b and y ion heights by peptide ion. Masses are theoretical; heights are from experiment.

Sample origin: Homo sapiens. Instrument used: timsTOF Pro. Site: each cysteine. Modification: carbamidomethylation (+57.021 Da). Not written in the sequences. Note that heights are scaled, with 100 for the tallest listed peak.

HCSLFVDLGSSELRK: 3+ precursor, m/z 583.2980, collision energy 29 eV
1004.54 : 45 y9+
889.51 : 11 y8+
859.38 : 65 b7+
776.43 : 10 y7+
744.35 : 50 b6+
719.40 : 68 y6+
645.28 : 59 b5+
632.37 : 42 y5+
545.34 : 40 y4+
498.21 : 64 b4+
388.72 : 100 y7++
298.10 : 22 b2+

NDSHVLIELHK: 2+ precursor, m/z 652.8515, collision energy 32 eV
1075.63 : 53 y9+
1021.53 : 49 b9+
988.59 : 31 y8+
908.45 : 78 b8+
851.53 : 100 y7+
779.40 : 32 b7+
752.47 : 86 y6+
666.32 : 41 b6+
639.38 : 40 y5+
553.24 : 13 b5+
526.30 : 78 y4+
454.17 : 62 b4+
397.26 : 73 y3+
317.11 : 78 b3+
284.17 : 39 y2+
230.08 : 60 b2+

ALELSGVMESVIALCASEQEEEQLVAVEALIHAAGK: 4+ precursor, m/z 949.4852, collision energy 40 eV
1497.76 : 35 y28++
1340.19 : 37 y25++
1300.68 : 22 b13+
1291.77 : 43 y13+
1283.64 : 43 y24++
1248.13 : 100 y23++
1229.64 : 85 b12+
1191.58 : 51 y22++
1178.69 : 11 y12+
1116.56 : 13 b11+
1111.57 : 22 y21++
1079.62 : 32 y11+
1076.05 : 52 y20++
1032.53 : 39 y19++
801.42 : 28 b8+
670.38 : 88 b7+
596.35 : 56 y6+
514.29 : 48 b5+

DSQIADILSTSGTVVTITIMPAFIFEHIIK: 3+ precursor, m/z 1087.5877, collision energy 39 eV
1458.82 : 12 y12+
1409.28 : 75 y26++
1259.70 : 41 y23++
1214.69 : 66 y10+
1109.12 : 56 y20++
943.47 : 62 b9+
743.36 : 15 b7+
450.27 : 77 y7++
444.21 : 100 b4+

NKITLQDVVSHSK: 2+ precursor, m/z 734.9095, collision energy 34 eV
1322.71 : 38 b12+
1226.67 : 36 y11+
1113.59 : 61 y10+
1098.62 : 85 b10+
1012.54 : 89 y9+
1011.58 : 33 b9+
899.46 : 80 y8+
771.40 : 71 y7+
656.37 : 34 y6+
570.36 : 71 b5+
557.30 : 64 y5+
458.24 : 82 y4+
356.23 : 100 b3+
243.15 : 41 b2+

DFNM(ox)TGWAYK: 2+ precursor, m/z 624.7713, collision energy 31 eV
1102.43 : 9 b9+
868.33 : 34 b7+
625.23 : 62 b5+
624.31 : 50 y5+
381.21 : 100 y3+
310.18 : 67 y2+

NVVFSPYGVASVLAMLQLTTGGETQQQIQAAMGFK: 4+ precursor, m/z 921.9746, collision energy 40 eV
1593.77 : 12 y15+
1535.79 : 11 b15+
1404.75 : 77 b14+
1350.68 : 43 y12+
1249.64 : 22 y11+
1220.63 : 25 b12+
1176.59 : 52 y22++
1121.58 : 23 y10+
1121.56 : 98 b11+
1034.53 : 59 b10+
1019.01 : 80 y19++
993.52 : 58 y9+
963.49 : 52 b9+
954.98 : 100 y18++
898.44 : 30 y17++
865.46 : 48 y8+
864.43 : 43 b8+
847.91 : 85 y16++
807.40 : 59 b7+
797.39 : 49 y15++
752.38 : 54 y7+
625.32 : 90 y11++
624.32 : 48 y6+
553.28 : 12 y5+
547.29 : 77 b5+
497.26 : 65 y9++
482.24 : 56 y4+
460.26 : 52 b4+
351.20 : 59 y3+
313.19 : 63 b3+
294.18 : 48 y2+
214.12 : 44 b2+

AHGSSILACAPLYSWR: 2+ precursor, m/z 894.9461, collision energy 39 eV
1614.77 : 7 b15+
1580.79 : 33 y14+
1523.77 : 7 y13+
1436.74 : 18 y12+
1349.70 : 8 y11+
1341.66 : 7 b13+
1236.62 : 100 y10+
1178.60 : 14 b12+
1123.54 : 61 y9+
1052.50 : 18 y8+
968.46 : 14 b10+
897.42 : 33 b9+
892.47 : 8 y7+
821.43 : 50 y6+
737.39 : 69 b8+
724.38 : 8 y5+
666.36 : 67 b7+
611.29 : 15 y4+
553.27 : 83 b6+
448.23 : 39 y3+
440.19 : 28 b5+
361.20 : 53 y2+
353.16 : 39 b4+
266.12 : 42 b3+

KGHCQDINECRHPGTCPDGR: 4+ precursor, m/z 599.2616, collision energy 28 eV
1036.43 : 18 y17++
859.37 : 29 y8+
839.38 : 16 b7+
834.87 : 12 y14++
778.33 : 32 y13++
768.33 : 32 b12++
762.32 : 6 y7+
726.30 : 20 b6+
721.31 : 32 y12++
705.30 : 12 y6+
699.80 : 17 b11++
656.79 : 24 y11++
621.75 : 47 b10++
611.27 : 20 b5+
604.25 : 66 y5+
576.77 : 36 y10++
483.21 : 37 b4+
444.22 : 42 y4+
430.19 : 59 y8++
363.65 : 100 b6++
347.17 : 18 y3+
232.14 : 30 y2+

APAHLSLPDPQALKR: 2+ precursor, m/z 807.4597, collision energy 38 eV
1445.82 : 35 y13+
1439.80 : 32 b14+
1311.71 : 20 b13+
1237.73 : 34 y11+
1124.64 : 38 y10+
924.53 : 24 y8+
902.47 : 38 b9+
712.45 : 66 y6+
690.39 : 43 b7+
615.39 : 11 y5+
577.31 : 33 b6+
490.28 : 37 b5+
416.30 : 100 y3+
377.19 : 62 b4+